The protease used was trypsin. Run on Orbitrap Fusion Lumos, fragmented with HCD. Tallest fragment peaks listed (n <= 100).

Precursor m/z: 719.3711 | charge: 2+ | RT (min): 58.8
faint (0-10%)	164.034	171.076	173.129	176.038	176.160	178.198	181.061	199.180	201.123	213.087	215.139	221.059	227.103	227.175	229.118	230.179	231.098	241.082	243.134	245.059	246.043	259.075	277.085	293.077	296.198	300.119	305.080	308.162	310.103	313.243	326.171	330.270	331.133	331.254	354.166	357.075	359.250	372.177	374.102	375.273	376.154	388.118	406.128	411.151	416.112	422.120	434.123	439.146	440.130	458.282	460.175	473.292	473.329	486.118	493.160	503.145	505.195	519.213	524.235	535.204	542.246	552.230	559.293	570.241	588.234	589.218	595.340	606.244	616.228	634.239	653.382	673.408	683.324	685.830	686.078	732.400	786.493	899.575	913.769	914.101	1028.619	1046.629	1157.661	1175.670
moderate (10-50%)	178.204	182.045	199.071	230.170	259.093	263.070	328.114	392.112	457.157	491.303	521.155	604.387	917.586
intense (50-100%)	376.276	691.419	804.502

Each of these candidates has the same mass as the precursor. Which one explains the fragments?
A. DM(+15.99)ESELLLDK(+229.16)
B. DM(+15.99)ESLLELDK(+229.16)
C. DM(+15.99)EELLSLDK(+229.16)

C: DM(+15.99)EELLSLDK(+229.16). Ion types: b and y; matched: 7 for A, 7 for B and 12 for C.

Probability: 0.99
Assigned peaks: y(1) = 376.276; y(2) = 491.303; y(3) = 604.387; y(4) = 691.419; y(5) = 804.502; y(6) = 917.586; y(7) = 1046.629; y(8) = 1175.670; b(2) = 263.070; b(3) = 392.112; b(4) = 521.155; b(5) = 634.239; y(1)-NH3 = 359.250; y(2)-H2O = 473.292; y(4)-H2O = 673.408; y(5)-H2O = 786.493; y(6)-H2O = 899.575; y(7)-H2O = 1028.619; y(8)-H2O = 1157.661; b(2)-CH4SO = 199.071; b(2)-H2O = 245.059; b(3)-CH4SO = 328.114; b(3)-H2O = 374.102; b(4)-CH4SO = 457.157; b(4)-H2O = 503.145; b(5)-CH4SO = 570.241; b(5)-H2O = 616.228; b(6)-CH4SO = 683.324; a(4) = 493.160; a(5) = 606.244; internal LS-CO = 173.129; internal LL-CO = 199.180; internal LS = 201.123; internal EL-CO = 215.139; internal LL = 227.175; internal LD = 229.118; internal EE-CO = 231.098; internal EE-H2O = 241.082; internal EL = 243.134; internal M(+15.99)E-H2O = 259.075; internal EE = 259.093; internal M(+15.99)E = 277.085; internal EEL-H2O = 354.166; internal EEL = 372.177; internal M(+15.99)EE-H2O = 388.118; internal M(+15.99)EE = 406.128; internal M(+15.99)EEL = 519.213; whole tag = 230.170